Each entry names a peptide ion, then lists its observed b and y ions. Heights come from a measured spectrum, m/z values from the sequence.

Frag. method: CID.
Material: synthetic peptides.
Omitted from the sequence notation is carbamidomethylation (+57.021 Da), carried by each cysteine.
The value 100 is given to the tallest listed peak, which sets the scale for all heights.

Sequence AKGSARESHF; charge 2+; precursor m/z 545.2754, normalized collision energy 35
200.139 3 b2
286.169 2 b6(2+)
303.145 3 y2
390.177 8 y3
394.206 1 b8(2+)
415.230 1 b5
445.709 19 y8(2+)
462.736 100 b9(2+)
509.757 13 y9(2+)
519.220 31 y4
571.331 1 b6
675.321 2 y5
700.374 12 b7
746.358 5 y6
787.406 5 b8
833.390 3 y7
890.411 35 y8
924.465 1 b9

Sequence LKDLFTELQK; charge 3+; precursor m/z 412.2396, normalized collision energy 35
147.113 12 y1
242.186 13 b2
259.153 5 y4(2+)
275.171 7 y2
309.186 100 b5(2+)
357.213 13 b3
359.710 21 b6(2+)
383.211 22 y6(2+)
388.255 62 y3
424.232 11 b7(2+)
439.753 3 y7(2+)
470.297 12 b4
480.774 8 b8(2+)
497.266 7 y8(2+)
517.298 61 y4
544.803 26 b9(2+)
561.314 30 y9(2+)
617.366 32 b5
618.346 97 y5
718.413 6 b6
765.414 2 y6
847.456 3 b7

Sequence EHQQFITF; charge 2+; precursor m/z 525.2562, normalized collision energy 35
166.086 10 y1
267.134 27 y2
442.717 100 b7(2+)
460.735 3 y7(2+)
655.345 3 y5
783.404 45 y6
884.426 16 b7

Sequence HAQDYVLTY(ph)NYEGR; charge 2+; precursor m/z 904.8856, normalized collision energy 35
337.162 2 b3
361.183 3 y3
452.189 17 b4
524.246 7 y4
548.229 2 y8(2+)
586.245 2 b9(2+)
597.763 4 y9(2+)
615.252 19 b5
638.289 14 y5
643.266 5 b10(2+)
714.321 60 b6
724.798 3 b11(2+)
736.808 1 y11(2+)
789.319 8 b12(2+)
800.838 6 y12(2+)
817.830 4 b13(2+)
827.405 33 b7
836.356 7 y13(2+)
881.319 44 y6
928.452 11 b8
982.367 42 y7
1095.451 100 y8
1171.482 5 b9
1194.519 35 y9
1285.525 6 b10
1357.582 51 y10
1448.588 4 b11
1472.609 27 y11
1577.631 10 b12
1600.668 5 y12
1634.652 3 b13
1671.705 8 y13

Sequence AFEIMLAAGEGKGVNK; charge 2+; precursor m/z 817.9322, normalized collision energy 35
261.156 7 y2
348.155 14 b3
360.224 3 y3
417.246 23 y4
430.235 2 y9(2+)
461.239 18 b4
465.754 1 y10(2+)
522.296 3 y11(2+)
545.341 6 y5
587.816 7 y12(2+)
592.280 20 b5
602.362 31 y6
638.324 2 b13(2+)
644.358 24 y13(2+)
687.858 7 b14(2+)
705.364 19 b6
708.879 25 y14(2+)
731.405 22 y7
744.879 3 b15(2+)
776.401 31 b7
782.414 9 y15(2+)
788.426 100 y8
847.438 24 b8
859.463 87 y9
904.460 8 b9
930.500 99 y10
1033.502 15 b10
1043.584 56 y11
1090.524 4 b11
1174.625 46 y12
1218.619 5 b12
1275.640 6 b13
1287.709 8 y13
1374.709 29 b14
1416.752 2 y14
1488.752 8 b15

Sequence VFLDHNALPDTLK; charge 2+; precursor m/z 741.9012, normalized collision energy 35
247.144 6 b2
260.197 2 y2
360.228 2 b3
361.245 22 y3
399.201 2 b7(2+)
436.248 1 y8(2+)
475.255 4 b4
476.271 4 y4
504.777 27 y9(2+)
562.291 12 y10(2+)
573.324 100 y5
612.314 21 b5
618.833 40 y11(2+)
668.848 2 b12(2+)
686.408 18 y6
692.367 21 y12(2+)
726.357 18 b6
757.445 23 y7
797.394 22 b7
871.488 36 y8
910.478 92 b8
1007.531 2 b9
1008.547 28 y9
1122.558 25 b10
1123.574 30 y10
1223.605 5 b11
1236.658 10 y11
1336.690 8 b12

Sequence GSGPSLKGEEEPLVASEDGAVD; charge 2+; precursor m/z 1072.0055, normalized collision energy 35
476.199 3 y5
499.251 4 b6
584.778 2 b12(2+)
605.241 3 y6
627.346 4 b7
684.367 2 b8
690.854 3 b14(2+)
692.273 16 y7
726.372 4 b15(2+)
763.310 29 y8
769.888 2 b16(2+)
813.410 9 b9
822.884 2 y16(2+)
862.379 10 y9
879.426 2 y17(2+)
891.923 14 b18(2+)
920.434 13 b19(2+)
922.942 5 y18(2+)
942.453 23 b10
955.953 64 b20(2+)
971.468 7 y19(2+)
975.463 2 y10
999.979 7 y20(2+)
1005.487 100 b21(2+)
1043.495 3 y21(2+)
1168.548 2 b12
1201.558 9 y12
1281.632 20 b13
1330.601 4 y13
1380.701 75 b14
1451.738 43 b15
1516.665 5 y15
1538.770 5 b16
1644.760 4 y16
1667.812 7 b17
1782.839 3 b18

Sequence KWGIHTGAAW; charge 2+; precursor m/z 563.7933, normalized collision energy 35
205.097 14 y1
276.134 15 y2
315.182 3 b2
347.171 1 y3
390.711 2 b7(2+)
404.193 4 y4
426.230 21 b8(2+)
461.748 100 b9(2+)
485.287 14 b4
499.746 4 y9(2+)
505.241 12 y5
622.346 20 b5
642.299 24 y6
723.394 9 b6
755.383 2 y7
780.415 4 b7
812.405 23 y8
851.452 27 b8
922.489 40 b9
998.484 48 y9

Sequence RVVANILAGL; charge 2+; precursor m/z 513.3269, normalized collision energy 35
189.123 19 y2
260.160 24 y3
327.208 7 b6(2+)
355.245 7 b3
373.245 17 y4
383.750 51 b7(2+)
419.269 100 b8(2+)
426.282 5 b4
447.780 78 b9(2+)
486.329 12 y5
540.325 20 b5
600.372 3 y6
653.409 34 b6
671.409 4 y7
766.493 72 b7
770.477 2 y8
837.531 67 b8
894.552 34 b9

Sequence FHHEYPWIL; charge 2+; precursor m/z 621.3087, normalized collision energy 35
245.186 2 y2
499.219 9 b7(2+)
528.318 10 y4
551.236 1 b4
555.761 100 b8(2+)
714.299 12 b5
997.432 8 b7

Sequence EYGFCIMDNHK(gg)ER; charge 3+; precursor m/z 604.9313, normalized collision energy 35
293.113 1 b2
342.183 1 y4(2+)
399.204 11 y5(2+)
456.718 23 y6(2+)
497.203 2 b4
522.238 61 y7(2+)
546.299 2 y3
578.780 54 y8(2+)
658.795 100 y9(2+)
732.330 6 y10(2+)
760.840 19 y11(2+)
819.837 1 b12(2+)
842.372 1 y12(2+)
1043.469 1 y7

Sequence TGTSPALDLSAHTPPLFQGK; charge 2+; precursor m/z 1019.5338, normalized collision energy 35
332.193 1 y3
444.209 5 b5
479.261 9 y4
592.345 4 y5
626.812 1 b13(2+)
628.330 2 b7
675.338 1 b14(2+)
689.398 8 y6
743.357 7 b8
762.414 2 y14(2+)
786.451 100 y7
846.459 42 y16(2+)
856.441 5 b9
887.499 27 y8
889.975 9 y17(2+)
917.970 6 b18(2+)
940.499 9 y18(2+)
943.473 3 b10
946.481 3 b19(2+)
969.010 3 y19(2+)
1024.557 2 y9
1095.595 13 y10
1151.569 19 b12
1182.627 20 y11
1252.617 71 b13
1295.711 26 y12
1349.670 2 b14
1410.738 19 y13
1523.822 7 y14
1559.806 8 b16
1691.911 6 y16
1706.875 6 b17
1834.933 2 b18